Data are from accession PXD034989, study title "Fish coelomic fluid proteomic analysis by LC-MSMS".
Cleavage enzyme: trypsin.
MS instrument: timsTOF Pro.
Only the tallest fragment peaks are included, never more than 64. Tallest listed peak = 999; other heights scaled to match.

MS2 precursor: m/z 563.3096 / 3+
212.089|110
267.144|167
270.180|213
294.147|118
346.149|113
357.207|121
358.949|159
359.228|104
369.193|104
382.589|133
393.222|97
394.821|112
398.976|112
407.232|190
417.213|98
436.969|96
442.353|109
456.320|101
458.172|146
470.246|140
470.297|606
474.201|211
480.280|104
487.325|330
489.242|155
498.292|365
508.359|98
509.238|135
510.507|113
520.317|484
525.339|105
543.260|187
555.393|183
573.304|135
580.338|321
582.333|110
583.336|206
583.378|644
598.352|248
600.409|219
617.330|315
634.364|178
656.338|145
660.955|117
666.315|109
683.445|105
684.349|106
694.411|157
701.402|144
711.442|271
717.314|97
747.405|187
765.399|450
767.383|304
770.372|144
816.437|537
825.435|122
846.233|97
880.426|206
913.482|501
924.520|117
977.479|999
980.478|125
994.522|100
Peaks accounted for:
- y2 +M(ox)K, 294.147
- y3 +L, 407.232
- y4 +L, 520.317
- y5 +N, 634.364
- y6 +M, 765.399
- y7 +D, 880.426
- y8 +P, 977.479
- y8++, 489.242
- b4, 470.297
- b5 +I, 583.378
- b6 +Q, 711.442
- y4-CH4SO, 456.320
- y5-NH3, 617.330
- y6-CH4SO, 701.402
- y8-CH4SO, 913.482
- b6-NH3, 694.411
- a6, 683.445
- internal PDMN, 458.172
- internal DMNL, 474.201
ID: IKLDIQPDMNLLM(ox)K
Certainty: 99%
Runners-up: none
Mods: oxidation on M13 | Formula: C74H130N18O22S2 | Explained intensity: 46% | Cleavages seen: 9 of 13 | From protein: Serpin peptidase inhibitor, clade G (C1 inhibitor), member 1 (serping1, A0A8C9Z060) | Measured neutral mass: 1686.907 Da | Residues whose order the peaks leave open: I1-D4, M13-K14